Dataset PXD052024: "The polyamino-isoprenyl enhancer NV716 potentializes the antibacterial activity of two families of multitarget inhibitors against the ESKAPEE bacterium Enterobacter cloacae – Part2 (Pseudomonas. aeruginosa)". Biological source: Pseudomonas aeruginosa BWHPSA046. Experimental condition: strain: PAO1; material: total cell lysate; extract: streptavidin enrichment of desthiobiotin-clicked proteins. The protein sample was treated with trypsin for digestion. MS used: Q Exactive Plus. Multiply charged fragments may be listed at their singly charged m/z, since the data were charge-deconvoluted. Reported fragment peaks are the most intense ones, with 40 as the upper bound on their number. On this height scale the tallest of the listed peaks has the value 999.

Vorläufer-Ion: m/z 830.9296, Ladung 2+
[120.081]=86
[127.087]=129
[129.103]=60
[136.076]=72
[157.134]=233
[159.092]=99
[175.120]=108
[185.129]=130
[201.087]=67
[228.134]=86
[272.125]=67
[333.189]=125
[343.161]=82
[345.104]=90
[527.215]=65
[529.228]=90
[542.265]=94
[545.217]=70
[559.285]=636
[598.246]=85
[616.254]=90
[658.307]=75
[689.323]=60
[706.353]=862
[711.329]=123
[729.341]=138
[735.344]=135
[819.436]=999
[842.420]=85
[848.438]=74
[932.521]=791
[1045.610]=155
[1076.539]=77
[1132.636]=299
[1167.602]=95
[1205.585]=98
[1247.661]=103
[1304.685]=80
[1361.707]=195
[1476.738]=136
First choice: ALDGGDSLIIFPEGTR - 50%; or ALDGGDSLILFPEGTR - 50%
Neutral mass: 1659.845 Da
Assignments (best match):
[120.081]=86 F immonium
[127.087]=129 unknown
[129.103]=60 unknown
[136.076]=72 unknown
[157.134]=233 a2+
[159.092]=99 unknown
[175.120]=108 y1+
[185.129]=130 b2+
[201.087]=67 unknown
[228.134]=86 unknown
[272.125]=67 unknown
[333.189]=125 y3+
[343.161]=82 internal-LDGG
[345.104]=90 internal-DGGD
[527.215]=65 unknown
[529.228]=90 b6+
[542.265]=94 y5-NH3+
[545.217]=70 unknown
[559.285]=636 y5+
[598.246]=85 b7-H2O+
[616.254]=90 b7+
[658.307]=75 unknown
[689.323]=60 y6-NH3+
[706.353]=862 y6+
[711.329]=123 b8-H2O+
[729.341]=138 b8+
[735.344]=135 unknown
[819.436]=999 y7+
[842.420]=85 b9+
[848.438]=74 unknown
[932.521]=791 y8+
[1045.610]=155 y9+
[1076.539]=77 unknown
[1132.636]=299 y10+
[1167.602]=95 unknown
[1205.585]=98 unknown
[1247.661]=103 y11+
[1304.685]=80 y12+
[1361.707]=195 y13+
[1476.738]=136 y14+